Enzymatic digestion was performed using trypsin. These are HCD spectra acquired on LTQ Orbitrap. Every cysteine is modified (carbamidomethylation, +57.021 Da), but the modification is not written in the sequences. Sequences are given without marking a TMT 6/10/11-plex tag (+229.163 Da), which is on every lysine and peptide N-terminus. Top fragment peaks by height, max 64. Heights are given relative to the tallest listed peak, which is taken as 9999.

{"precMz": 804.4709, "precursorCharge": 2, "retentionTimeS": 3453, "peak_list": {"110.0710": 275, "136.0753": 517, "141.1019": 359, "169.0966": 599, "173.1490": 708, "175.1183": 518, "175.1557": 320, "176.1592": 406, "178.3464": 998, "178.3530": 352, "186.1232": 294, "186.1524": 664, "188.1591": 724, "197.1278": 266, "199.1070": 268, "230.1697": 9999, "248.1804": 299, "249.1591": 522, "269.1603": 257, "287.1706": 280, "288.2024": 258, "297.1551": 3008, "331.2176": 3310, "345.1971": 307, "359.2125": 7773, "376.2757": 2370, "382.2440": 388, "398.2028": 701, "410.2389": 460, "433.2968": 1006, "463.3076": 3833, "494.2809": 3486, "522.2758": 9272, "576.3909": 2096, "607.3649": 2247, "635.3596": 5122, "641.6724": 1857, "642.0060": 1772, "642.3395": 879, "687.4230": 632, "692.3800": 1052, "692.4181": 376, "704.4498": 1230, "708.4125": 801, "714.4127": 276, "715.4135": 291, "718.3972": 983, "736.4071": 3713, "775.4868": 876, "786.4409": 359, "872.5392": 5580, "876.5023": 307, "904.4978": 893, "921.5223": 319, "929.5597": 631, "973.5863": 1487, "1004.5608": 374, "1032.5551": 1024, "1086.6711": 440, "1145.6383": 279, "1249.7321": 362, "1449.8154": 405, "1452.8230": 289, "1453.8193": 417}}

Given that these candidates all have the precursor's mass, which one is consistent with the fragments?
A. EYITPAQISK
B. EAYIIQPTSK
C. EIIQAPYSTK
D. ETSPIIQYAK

Answer: A, EYITPAQISK.

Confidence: very high
Annotated peaks: [(136.0753, "immonium Y"), (141.1019, "internal PA-CO"), (169.0966, "internal PA"), (199.1070, "internal TP"), (230.1697, "tag ion"), (297.1551, "internal PAQ"), (331.2176, "a1"), (359.2125, "b1"), (376.2757, "y1"), (398.2028, "internal TPAQ"), (410.2389, "internal PAQI"), (463.3076, "y2"), (494.2809, "a2"), (522.2758, "b2"), (576.3909, "y3"), (607.3649, "a3"), (635.3596, "b3"), (687.4230, "y4-NH3"), (704.4498, "y4"), (708.4125, "a4"), (718.3972, "b4-H2O"), (736.4071, "b4"), (775.4868, "y5"), (872.5392, "y6"), (876.5023, "a6"), (904.4978, "b6"), (973.5863, "y7"), (1004.5608, "a7"), (1032.5551, "b7"), (1086.6711, "y8"), (1145.6383, "b8"), (1249.7321, "y9")]